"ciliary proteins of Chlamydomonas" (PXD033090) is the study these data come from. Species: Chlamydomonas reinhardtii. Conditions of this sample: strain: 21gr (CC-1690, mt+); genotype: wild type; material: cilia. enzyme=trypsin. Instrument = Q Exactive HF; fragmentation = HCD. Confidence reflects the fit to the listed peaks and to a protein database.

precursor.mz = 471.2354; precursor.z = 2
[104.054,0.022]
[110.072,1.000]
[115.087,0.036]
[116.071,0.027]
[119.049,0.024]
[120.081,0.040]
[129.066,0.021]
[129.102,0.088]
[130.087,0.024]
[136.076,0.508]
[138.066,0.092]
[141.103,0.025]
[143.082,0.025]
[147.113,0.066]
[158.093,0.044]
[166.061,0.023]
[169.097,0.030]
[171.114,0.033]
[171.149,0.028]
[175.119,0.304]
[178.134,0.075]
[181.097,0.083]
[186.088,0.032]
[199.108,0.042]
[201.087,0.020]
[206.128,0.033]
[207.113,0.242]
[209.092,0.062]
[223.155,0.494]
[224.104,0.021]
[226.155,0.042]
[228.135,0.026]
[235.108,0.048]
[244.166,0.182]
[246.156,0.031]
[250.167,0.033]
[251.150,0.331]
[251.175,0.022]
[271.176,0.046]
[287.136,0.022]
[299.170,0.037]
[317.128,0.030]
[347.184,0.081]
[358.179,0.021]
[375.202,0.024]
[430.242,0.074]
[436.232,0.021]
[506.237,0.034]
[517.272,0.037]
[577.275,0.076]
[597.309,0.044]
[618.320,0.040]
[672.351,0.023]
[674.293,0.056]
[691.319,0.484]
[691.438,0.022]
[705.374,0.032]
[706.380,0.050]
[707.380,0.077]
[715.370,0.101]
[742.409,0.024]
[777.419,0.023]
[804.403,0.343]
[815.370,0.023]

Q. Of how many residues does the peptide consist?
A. 8 residues long.

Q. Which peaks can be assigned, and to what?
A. y1 175.119, y3 375.202, y4 506.237, y5 577.275, y6 691.319, y7 804.403, b2 251.150, b4 436.232, y1-NH3 158.093, y2-NH3 287.136, y6-NH3 674.293, b3-H2O 347.184, a2 223.155, NA internal 186.088, AE internal 201.087, LN internal 228.135, LNA internal 299.170, NAM internal 317.128, immonium M 104.054, immonium H 110.072

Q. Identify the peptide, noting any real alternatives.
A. HLNAMAER (prob. 99%)